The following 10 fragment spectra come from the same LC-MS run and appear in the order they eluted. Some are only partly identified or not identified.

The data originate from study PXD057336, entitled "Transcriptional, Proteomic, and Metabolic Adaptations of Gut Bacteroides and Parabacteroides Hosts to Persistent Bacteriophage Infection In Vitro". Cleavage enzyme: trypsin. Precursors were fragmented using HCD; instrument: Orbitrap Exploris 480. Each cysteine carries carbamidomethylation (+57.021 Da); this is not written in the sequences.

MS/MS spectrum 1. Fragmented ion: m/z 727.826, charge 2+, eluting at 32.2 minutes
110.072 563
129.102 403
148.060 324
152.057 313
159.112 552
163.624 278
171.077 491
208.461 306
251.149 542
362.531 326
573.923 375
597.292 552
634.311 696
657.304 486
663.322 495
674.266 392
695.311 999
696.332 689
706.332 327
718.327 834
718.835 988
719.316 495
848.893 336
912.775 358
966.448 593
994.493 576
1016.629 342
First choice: no reliable match

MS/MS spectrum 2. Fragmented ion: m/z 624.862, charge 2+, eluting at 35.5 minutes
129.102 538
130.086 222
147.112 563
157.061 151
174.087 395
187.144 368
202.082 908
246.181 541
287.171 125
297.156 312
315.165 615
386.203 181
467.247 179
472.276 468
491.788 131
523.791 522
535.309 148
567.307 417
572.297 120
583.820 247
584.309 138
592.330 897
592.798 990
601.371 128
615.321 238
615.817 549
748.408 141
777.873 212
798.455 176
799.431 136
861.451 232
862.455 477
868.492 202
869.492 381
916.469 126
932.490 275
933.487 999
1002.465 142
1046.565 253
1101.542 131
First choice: no reliable match
Seems to contain ions of: NSLANM[Oxidation]KPEVK (2+), giving y1 147.112, b2 202.082, y2 246.181, b3 315.165, b4 386.203, y4 472.276, y7 861.451, y8 932.490

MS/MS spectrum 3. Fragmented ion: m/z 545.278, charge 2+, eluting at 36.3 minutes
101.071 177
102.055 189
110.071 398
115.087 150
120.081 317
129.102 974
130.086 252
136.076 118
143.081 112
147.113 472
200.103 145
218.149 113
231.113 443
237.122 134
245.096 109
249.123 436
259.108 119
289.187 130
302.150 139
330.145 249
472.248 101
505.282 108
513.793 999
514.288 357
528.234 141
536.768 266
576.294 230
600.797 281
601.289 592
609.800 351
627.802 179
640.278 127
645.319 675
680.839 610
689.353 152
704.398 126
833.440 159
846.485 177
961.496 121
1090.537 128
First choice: QAEQAISQSK, probability 0.50
Explained peaks: {"a1": 101.071, "immonium E": 102.055, "y1-H2O": 129.102, "y1-NH3": 130.086, "y1": 147.113, "b2": 200.103, "y9-H2O²⁺": 472.248, "b5": 528.234, "prec-NH3²⁺": 536.768, "y9": 961.496}
Probable second peptide in the scan: EFAAQEQEKSAEAAK (3+), giving y2 218.149, y3 289.187, y7 704.398, y8 833.440, y10 1090.537

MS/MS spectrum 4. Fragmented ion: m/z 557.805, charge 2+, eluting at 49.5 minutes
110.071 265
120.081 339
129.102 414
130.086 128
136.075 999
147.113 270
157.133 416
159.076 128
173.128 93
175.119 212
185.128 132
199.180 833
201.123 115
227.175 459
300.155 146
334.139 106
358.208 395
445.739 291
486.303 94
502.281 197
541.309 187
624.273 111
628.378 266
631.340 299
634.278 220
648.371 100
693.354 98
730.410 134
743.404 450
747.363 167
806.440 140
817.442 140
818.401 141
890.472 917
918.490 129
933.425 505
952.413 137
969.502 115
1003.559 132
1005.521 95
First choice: none found

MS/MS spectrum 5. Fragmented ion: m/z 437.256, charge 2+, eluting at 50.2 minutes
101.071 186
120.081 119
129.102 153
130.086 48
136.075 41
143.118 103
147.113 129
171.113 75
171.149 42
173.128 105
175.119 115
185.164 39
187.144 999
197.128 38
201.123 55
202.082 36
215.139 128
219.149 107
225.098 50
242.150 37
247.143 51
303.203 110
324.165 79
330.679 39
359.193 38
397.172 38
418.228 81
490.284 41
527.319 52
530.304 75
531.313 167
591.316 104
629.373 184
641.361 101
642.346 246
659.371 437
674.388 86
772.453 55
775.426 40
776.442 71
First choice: TLQLDGVK, probability 0.98
Formula: C38H68N10O13; Bond coverage: 6 of 7; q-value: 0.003
Explained peaks: {"immonium Q": 101.071, "y1-H2O": 129.102, "y1-NH3": 130.086, "y1": 147.113, "a2": 187.144, "b2-H2O": 197.128, "b2": 215.139, "internal LQ": 242.150, "y3": 303.203, "y4": 418.228, "y5": 531.313, "y6-H2O": 641.361, "y6-NH3": 642.346, "y6": 659.371, "y7": 772.453}

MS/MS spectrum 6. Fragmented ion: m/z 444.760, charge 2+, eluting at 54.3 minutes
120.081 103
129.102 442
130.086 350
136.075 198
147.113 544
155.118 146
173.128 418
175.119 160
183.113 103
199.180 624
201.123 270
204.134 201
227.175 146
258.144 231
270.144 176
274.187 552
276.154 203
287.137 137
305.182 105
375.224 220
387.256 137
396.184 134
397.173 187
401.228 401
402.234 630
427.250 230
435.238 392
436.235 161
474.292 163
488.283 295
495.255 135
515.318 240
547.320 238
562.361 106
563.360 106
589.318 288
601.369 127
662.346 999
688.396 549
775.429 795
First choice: LSSIVDVR, probability 0.95
Formula: C38H69N11O13; Bond coverage: 6 of 7; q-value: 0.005
Explained peaks: {"a2": 173.128, "y1": 175.119, "b2-H2O": 183.113, "b2": 201.123, "b3-H2O": 270.144, "y2": 274.187, "y4": 488.283, "y5": 601.369, "y6": 688.396, "y7": 775.429}

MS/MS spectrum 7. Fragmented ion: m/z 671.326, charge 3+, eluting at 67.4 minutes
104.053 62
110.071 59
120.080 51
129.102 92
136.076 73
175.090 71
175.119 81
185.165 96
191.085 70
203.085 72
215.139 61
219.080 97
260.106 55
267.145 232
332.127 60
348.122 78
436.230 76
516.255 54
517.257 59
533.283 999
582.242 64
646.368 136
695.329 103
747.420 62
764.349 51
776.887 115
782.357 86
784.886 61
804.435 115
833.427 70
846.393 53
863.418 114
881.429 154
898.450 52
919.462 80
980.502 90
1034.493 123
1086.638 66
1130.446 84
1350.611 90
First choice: M[Oxidation]AELGTQLAHVDGGVPNMR, probability 0.55
Explained peaks: {"immonium M": 104.053, "immonium H": 110.071, "y1": 175.119, "a2": 191.085, "b2": 219.080, "b3": 348.122, "y4": 517.257}

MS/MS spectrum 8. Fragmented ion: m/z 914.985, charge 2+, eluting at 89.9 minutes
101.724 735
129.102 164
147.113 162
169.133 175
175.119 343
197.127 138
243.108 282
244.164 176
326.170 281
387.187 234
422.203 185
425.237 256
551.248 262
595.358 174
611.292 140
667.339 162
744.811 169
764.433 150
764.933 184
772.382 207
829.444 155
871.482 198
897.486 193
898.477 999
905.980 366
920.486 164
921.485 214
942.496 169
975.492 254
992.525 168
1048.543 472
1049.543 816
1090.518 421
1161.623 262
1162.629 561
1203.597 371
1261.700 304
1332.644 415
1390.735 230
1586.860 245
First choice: QNPVEVIGAGDIGAGVGFK with an M+1 precursor, probability 0.90
Formula: C81H130N22O26; Bond coverage: 5 of 18
Explained peaks: {"y1-H2O": 129.102, "y1": 147.113, "b2": 243.108, "internal PVE": 326.170, "b4-NH3": 422.203, "internal PVEV": 425.237, "b5-NH3": 551.248, "b6": 667.339, "y10": 920.486, "y10 M+1": 921.485, "y12": 1048.543, "y12 M+1": 1049.543, "y13": 1161.623, "y13 M+1": 1162.629}

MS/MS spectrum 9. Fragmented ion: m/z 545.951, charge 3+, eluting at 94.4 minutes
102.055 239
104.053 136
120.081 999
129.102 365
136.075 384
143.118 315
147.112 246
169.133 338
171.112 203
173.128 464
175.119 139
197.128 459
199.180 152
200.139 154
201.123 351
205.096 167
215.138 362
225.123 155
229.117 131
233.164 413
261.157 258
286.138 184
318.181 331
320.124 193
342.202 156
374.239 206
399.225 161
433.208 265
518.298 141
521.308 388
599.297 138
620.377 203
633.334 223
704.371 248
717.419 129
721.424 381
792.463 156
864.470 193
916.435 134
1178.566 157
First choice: unassigned

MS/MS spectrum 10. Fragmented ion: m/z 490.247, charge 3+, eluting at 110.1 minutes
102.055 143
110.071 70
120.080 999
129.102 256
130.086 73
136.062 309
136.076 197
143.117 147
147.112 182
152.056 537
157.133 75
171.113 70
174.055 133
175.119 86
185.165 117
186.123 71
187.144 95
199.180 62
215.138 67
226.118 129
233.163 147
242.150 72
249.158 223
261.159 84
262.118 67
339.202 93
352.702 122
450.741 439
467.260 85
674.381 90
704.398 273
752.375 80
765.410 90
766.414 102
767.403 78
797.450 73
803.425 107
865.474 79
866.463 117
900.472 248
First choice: unknown